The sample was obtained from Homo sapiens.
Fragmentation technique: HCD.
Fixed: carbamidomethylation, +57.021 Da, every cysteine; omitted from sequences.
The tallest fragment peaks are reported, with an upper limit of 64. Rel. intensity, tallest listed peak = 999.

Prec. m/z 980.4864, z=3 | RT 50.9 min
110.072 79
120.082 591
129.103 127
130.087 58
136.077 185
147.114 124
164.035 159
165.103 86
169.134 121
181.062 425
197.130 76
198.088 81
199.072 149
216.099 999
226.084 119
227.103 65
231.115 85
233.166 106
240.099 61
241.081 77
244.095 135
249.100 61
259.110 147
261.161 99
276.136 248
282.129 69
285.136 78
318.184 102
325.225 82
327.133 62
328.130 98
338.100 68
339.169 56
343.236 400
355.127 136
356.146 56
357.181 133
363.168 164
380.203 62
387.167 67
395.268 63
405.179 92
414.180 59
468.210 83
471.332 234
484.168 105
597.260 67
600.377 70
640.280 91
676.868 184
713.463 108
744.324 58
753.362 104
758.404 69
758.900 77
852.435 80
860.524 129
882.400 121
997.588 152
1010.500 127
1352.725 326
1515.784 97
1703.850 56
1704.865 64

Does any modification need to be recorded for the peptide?
Nope.

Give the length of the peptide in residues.
Peptide length = 24 residues.

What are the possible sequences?
SQFQENELFLGMYPEEHFIEKPVK
How sure: high, 99%
Other possibilities: n/a

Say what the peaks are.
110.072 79 immonium H
120.082 591 immonium F
129.103 127 y1-H2O
130.087 58 y1-NH3
136.077 185 immonium Y
147.114 124 y1
164.035 159 n/a
165.103 86 n/a
169.134 121 internal PV-CO
181.062 425 n/a
197.130 76 internal PV
198.088 81 b2-H2O
199.072 149 b2-NH3
216.099 999 b2
226.084 119 internal EN-H2O
227.103 65 internal PE
231.115 85 n/a
233.166 106 internal LF-CO
240.099 61 n/a
241.081 77 n/a
244.095 135 internal EN
249.100 61 n/a
259.110 147 n/a
261.161 99 internal LF
276.136 248 internal QF
282.129 69 n/a
285.136 78 internal HF
318.184 102 internal FLG
325.225 82 y3-H2O
327.133 62 n/a
328.130 98 n/a
338.100 68 n/a
339.169 56 internal NEL-H2O
343.236 400 y3
355.127 136 n/a
356.146 56 internal PEE
357.181 133 internal NEL
363.168 164 b3
380.203 62 n/a
387.167 67 internal FQE-H2O
395.268 63 n/a
405.179 92 internal FQE
414.180 59 internal EHF
468.210 83 n/a
471.332 234 y4
484.168 105 n/a
597.260 67 n/a
600.377 70 y5
640.280 91 internal PEEHF
676.868 184 y11^2+
713.463 108 y6
744.324 58 n/a
753.362 104 internal PEEHFI
758.404 69 y12^2+
758.900 77 y12^2+ 13C
852.435 80 y14^2+
860.524 129 y7
882.400 121 n/a
997.588 152 y8
1010.500 127 n/a
1352.725 326 y11
1515.784 97 y12
1703.850 56 y14
1704.865 64 y14 13C

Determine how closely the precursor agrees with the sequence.
m/z calculated: 980.4810. Resulting error: +5.5 ppm.

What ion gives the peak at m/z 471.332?
The signal at m/z 471.332 is annotated y4: the last 4 residues (KPVK), charge 1+.

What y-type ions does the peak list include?
y1, y3, y4, y5, y6, y7, y8, y11, y12 and y14.